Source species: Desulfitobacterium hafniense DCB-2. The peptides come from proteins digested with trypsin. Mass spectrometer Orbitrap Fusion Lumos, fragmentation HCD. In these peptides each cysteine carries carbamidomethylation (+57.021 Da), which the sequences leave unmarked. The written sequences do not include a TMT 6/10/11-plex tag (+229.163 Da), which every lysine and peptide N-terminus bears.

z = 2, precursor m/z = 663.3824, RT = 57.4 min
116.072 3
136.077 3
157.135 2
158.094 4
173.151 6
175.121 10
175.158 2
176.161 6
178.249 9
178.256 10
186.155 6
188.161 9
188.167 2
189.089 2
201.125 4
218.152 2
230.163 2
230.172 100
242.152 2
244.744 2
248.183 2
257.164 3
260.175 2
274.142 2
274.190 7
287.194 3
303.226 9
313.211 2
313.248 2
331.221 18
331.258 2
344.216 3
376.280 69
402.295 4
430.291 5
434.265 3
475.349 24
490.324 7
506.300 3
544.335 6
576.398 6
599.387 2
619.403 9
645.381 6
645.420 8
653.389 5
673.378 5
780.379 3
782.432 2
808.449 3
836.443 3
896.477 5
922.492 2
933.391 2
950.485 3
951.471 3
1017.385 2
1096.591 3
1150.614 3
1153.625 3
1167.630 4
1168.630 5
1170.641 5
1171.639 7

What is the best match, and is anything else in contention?
#1 TVNEYNK [very high, 99%]

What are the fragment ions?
{"376.280": "y(1)", "490.324": "y(2)", "653.389": "y(3)", "782.432": "y(4)", "896.477": "y(5)", "331.221": "b(1)", "430.291": "b(2)", "544.335": "b(3)", "673.378": "b(4)", "836.443": "b(5)", "950.485": "b(6)", "303.226": "a(1)", "402.295": "a(2)", "645.381": "a(4)", "808.449": "a(5)", "922.492": "a(6)", "136.077": "imm(Y)", "230.172": "intact tag"}